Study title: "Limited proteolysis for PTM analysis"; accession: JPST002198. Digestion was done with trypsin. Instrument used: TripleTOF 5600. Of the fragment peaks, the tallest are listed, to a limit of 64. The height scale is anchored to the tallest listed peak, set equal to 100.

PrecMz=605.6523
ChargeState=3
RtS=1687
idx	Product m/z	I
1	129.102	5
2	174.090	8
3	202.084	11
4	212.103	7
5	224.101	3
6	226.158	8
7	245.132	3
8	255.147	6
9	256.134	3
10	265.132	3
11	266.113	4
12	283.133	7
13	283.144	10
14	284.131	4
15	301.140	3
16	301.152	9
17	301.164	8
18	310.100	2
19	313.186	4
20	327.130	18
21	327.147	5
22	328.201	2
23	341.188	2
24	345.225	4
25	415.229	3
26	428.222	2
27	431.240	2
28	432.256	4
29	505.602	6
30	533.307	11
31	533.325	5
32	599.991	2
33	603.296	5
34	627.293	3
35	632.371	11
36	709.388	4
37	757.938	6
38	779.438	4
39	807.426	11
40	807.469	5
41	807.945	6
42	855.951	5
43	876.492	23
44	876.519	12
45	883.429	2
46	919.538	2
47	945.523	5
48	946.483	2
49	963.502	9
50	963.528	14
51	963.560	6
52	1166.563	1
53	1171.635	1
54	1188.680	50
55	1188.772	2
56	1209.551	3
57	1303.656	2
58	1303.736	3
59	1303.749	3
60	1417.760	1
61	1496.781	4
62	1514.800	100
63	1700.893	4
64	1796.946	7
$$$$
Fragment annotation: y3 +GIR = 345.225 | y4 +S = 432.256 | y5 +T = 533.307 | y6 +V = 632.371 | y7 +F = 779.438 | y8 +P = 876.492 | y9 +S = 963.528 | y11 +PK = 1188.680 | y13 +ND = 1417.760 | y13^2 = 709.388 | y14 +P = 1514.800 | y14^3 = 505.602 | y15^2 +V = 807.426 | y16 +S = 1700.893 | b2 +NS = 202.084 | b3 +V = 301.152 | y3-NH3 = 328.201 | y4-NH3 = 415.229 | y9-H2O = 945.523 | y9-NH3 = 946.483 | y11-NH3 = 1171.635 | y14-H2O = 1496.781 | b3-H2O = 283.144 | b11-NH3 = 1166.563 | a2 = 174.090 | internal-PN = 212.103 | internal-PK = 226.158 | internal-PKS = 313.186 | internal-PND = 327.130
Top hit: NSVPNDPKSPFVTSGIR
Est. probability: 99%
Other possibilities: -
Precursor mass error: +1.5 ppm; Precursor neutral mass: 1813.935 Da